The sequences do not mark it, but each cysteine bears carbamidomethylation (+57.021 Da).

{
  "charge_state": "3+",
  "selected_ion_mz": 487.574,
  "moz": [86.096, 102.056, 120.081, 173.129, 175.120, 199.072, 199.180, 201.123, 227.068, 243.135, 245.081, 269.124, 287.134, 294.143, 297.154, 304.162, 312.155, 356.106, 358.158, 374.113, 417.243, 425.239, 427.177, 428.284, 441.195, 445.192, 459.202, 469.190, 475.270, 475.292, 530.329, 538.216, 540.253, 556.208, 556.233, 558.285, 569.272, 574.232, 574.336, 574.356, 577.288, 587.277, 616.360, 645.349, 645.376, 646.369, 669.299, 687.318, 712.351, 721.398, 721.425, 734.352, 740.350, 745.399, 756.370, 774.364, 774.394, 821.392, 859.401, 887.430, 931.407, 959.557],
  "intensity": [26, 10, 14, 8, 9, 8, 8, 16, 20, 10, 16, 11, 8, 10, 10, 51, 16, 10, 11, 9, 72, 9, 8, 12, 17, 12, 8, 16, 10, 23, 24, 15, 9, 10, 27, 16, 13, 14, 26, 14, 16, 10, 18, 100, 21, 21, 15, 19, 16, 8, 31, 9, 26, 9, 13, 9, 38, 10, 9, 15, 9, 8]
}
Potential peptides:
1) EDEISLEDLIER | 0.90
Modified residues: none
Chemical formula: C61H101N15O26
Calculated monoisotopic mass: 1459.7042 Da
Explained intensity: 52%
Backbone bonds with an ion: 9 of 11
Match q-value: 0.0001
Measured neutral mass: 1459.700 Da
Residues the ladder does not order: E1-D2, I4-S5
Peak annotations:
- y(5), 645.349
- y(3), 417.243
- y(2), 304.162
- y(6), 774.394
- b(5)-H2O, 556.233
- imm(L/I), 86.096
- y(4), 530.329
- b(2)-H2O, 227.068
- b(6), 687.318
- IS internal, 201.123
- b(2), 245.081
- b(4)-H2O, 469.190
- b(6)-H2O, 669.299
- b(5), 574.232
- DEIS internal, 445.192
- DEI internal, 358.158
- a(1), 102.056
- EI internal, 243.135
- b(3)-H2O, 356.106
- b(3), 374.113
- y(1), 175.120
- b(8), 931.407
- IS-CO internal, 173.129
- y(2)-NH3, 287.134

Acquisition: This sample is of Homo sapiens origin. Digestion enzyme: trypsin. Run on TripleTOF 5600.